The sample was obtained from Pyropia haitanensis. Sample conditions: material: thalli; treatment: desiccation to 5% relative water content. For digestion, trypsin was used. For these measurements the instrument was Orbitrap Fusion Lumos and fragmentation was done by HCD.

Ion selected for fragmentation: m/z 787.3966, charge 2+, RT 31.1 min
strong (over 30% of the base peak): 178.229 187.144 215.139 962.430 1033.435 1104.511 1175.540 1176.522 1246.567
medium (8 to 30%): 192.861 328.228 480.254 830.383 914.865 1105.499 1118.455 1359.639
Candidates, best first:
1. TLIAAAAASDAYGAGTK with a sodium ion in place of a proton (+21.982 Da); the site is not settled (0.40)
Neutral mass: 1572.779 Da
Assigned peaks: 1246.57 [y14] | 215.14 [b2] | 1104.51 [y12] | 1175.54 [y13] | 187.14 [a2] | 962.43 [y10] | 328.23 [b3] | 1359.64 [y15]